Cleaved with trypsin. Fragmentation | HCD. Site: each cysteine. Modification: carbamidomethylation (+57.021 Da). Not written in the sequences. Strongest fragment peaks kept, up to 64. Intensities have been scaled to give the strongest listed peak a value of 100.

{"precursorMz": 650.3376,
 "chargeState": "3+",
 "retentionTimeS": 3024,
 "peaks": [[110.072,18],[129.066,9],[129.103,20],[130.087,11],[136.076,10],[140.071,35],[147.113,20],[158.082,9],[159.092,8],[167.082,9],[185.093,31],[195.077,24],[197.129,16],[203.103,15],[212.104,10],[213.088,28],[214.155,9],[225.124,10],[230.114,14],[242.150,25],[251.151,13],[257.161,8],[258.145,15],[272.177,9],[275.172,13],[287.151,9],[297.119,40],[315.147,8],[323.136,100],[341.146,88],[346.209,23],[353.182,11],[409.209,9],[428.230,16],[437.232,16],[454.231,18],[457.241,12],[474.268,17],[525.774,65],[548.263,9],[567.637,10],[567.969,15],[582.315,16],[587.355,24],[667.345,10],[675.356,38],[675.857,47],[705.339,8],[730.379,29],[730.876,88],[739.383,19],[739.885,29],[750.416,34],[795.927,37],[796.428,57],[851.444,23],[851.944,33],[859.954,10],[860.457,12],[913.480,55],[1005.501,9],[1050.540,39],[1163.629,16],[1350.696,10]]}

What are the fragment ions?
147.113 -> y1, 275.172 -> y2, 346.209 -> y3, 474.268 -> y4, 587.355 -> y5, 750.416 -> y6, 913.480 -> y7, 457.241 -> y7^2+, 1050.540 -> y8, 525.774 -> y8^2+, 1163.629 -> y9, 582.315 -> y9^2+, 675.356 -> y10^2+, 739.383 -> y11^2+, 795.927 -> y12^2+, 859.954 -> y13^2+, 129.103 -> y1-H2O, 130.087 -> y1-NH3, 257.161 -> y2-H2O, 258.145 -> y2-NH3, 730.876 -> y11-NH3^2+, 851.444 -> y13-NH3^2+, 213.088 -> b2-H2O, 341.146 -> b3-H2O, 454.231 -> b4-H2O, 203.103 -> a2, 212.104 -> int(TQ-H2O), 214.155 -> int(QL-CO), 230.114 -> int(TQ), 242.150 -> int(QL), 251.151 -> int(LH), 287.151 -> int(QW-CO), 315.147 -> int(QW), 428.230 -> int(LQW), 437.232 -> int(WLH), 110.072 -> imm(H), 136.076 -> imm(Y), 159.092 -> imm(W), 675.857 -> y10^2+ 13C, 739.885 -> y11^2+ 13C, 796.428 -> y12^2+ 13C, 851.944 -> y13-NH3^2+ 13C, 860.457 -> y13^2+ 13C

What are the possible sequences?
ETQLQWLHYYLQAQK
ID confidence: very strong, 99%

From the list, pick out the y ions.
y1, y2, y3, y4, y5, y6, y7, y8, y9, y10, y11, y12 and y13.

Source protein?
Ethanolamine kinase 2 (ETNK2, Q9NVF9), residues 303 to 317.

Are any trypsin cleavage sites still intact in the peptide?
There are none.